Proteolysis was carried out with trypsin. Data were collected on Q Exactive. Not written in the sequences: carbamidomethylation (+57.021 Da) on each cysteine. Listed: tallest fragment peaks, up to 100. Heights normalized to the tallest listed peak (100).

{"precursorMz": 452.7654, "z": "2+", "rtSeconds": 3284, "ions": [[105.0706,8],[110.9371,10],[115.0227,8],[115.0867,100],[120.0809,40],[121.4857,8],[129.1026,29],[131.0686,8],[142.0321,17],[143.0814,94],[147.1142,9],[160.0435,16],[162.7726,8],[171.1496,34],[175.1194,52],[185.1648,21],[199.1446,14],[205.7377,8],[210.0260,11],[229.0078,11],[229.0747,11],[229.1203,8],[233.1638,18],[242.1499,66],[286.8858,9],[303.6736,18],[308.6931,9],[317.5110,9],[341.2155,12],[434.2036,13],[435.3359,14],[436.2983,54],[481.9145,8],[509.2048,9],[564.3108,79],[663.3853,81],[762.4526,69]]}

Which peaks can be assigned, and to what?
a1 (115.0867), immonium F (120.0809), b1 (143.0814), int(VV-CO) (171.1496), y1 (175.1194), int(VV) (199.1446), b2 (242.1499), b3 (341.2155), y3-NH3 (434.2036), b4-H2O (436.2983), y4 (564.3108), y5 (663.3853), y6 (762.4526)

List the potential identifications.
- [Carbamyl]-VVVLFER - high, 90%